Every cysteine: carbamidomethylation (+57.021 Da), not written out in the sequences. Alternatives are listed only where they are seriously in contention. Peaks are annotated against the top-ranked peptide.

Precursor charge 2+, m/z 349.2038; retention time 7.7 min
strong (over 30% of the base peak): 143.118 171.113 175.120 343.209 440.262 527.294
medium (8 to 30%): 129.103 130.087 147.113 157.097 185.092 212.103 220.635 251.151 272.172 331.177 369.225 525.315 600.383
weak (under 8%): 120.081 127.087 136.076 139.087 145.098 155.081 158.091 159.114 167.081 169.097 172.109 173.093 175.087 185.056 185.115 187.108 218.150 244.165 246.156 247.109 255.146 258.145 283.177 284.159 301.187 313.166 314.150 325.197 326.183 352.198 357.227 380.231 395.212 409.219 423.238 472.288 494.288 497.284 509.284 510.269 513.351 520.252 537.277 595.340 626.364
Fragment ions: {"y1 +R": 175.120, "y2 +A": 246.156, "y3 +P": 343.209, "y4 +P": 440.262, "y4^2": 220.635, "y5 +S": 527.294, "b2 +GL": 171.113, "b3 +S": 258.145, "y1-NH3": 158.091, "y3-H2O": 325.197, "y3-NH3": 326.183, "y4-NH3": 423.238, "y5-H2O": 509.284, "y5-NH3": 510.269, "y5-H2O^2": 255.146, "a2": 143.118, "int SP-CO": 157.097, "int SP-H2O": 167.081, "int PA": 169.097, "int SP": 185.092}
First choice: GLSPPAR
Reliability: likely
Not ruled out: AVSPPAR [unlikely]
Observed mass: 696.393 Da

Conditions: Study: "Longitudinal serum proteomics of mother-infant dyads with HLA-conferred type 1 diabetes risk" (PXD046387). The sample originates from Homo sapiens. Recorded for this sample: material: cord blood serum; clinical group: HLA-conferred type 1 diabetes risk; time: birth. Protein cleavage by trypsin. Tandem mass spectra were obtained on Q Exactive HF by means of HCD fragmentation.